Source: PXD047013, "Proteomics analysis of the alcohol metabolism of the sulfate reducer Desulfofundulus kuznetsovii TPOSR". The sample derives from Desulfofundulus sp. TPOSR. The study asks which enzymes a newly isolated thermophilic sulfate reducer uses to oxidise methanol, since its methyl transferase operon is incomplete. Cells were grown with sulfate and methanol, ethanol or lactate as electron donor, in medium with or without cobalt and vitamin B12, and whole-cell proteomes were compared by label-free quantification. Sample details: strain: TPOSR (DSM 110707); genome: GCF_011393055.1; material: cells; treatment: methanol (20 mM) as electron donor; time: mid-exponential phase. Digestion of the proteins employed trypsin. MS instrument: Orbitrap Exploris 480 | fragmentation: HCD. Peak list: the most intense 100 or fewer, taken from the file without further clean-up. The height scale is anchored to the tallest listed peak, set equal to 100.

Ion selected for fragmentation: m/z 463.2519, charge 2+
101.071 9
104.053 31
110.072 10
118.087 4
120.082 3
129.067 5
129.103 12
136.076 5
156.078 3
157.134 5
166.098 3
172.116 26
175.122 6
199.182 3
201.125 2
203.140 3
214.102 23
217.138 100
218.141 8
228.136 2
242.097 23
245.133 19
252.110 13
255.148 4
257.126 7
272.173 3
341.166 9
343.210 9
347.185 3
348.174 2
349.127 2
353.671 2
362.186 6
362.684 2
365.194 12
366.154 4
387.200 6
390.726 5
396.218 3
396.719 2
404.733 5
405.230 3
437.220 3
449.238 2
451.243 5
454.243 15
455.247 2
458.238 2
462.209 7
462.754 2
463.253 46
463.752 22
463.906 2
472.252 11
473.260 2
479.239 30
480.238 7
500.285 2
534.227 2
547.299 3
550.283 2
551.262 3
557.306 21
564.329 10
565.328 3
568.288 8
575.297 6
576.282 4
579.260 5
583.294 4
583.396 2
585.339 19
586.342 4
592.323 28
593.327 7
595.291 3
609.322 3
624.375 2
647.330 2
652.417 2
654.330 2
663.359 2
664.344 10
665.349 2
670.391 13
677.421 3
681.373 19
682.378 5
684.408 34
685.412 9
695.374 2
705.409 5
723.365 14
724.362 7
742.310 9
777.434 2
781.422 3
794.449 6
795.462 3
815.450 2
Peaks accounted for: 203.14 (y_2 +IA), 454.24 (y_4 +HN), 568.29 (y_5 +N), 681.37 (y_6 +I), 794.45 (y_7 +I), 245.13 (b_2 +MI), 609.32 (b_5 +INH), 723.37 (b_6 +N), 362.19 (b_6++), 437.22 (y_4-NH3), 551.26 (y_5-NH3), 664.34 (y_6-NH3), 777.43 (y_7-NH3), 353.67 (b_6-NH3++), 217.14 (a_2), 695.37 (a_6), 463.25 (prec++), 365.19 (int INH), 366.15 (int NHN), 479.24 (int INHN), 104.05 (immonium M), 110.07 (immonium H), 218.14 (a_2 13C), 455.25 (y_4 13C), 463.75 (prec++ 13C), 480.24 (int INHN 13C), 665.35 (y_6-NH3 13C), 682.38 (y_6 13C), 724.36 (b_6 13C)
Candidates: {"MIINHNIA": "secure, 99%"}
Molecular formula: C40H68N12O11S
Error: +4.5 ppm
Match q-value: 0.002
Precursor neutral mass: 924.489 Da
Peptide ends: one end was not made by the enzyme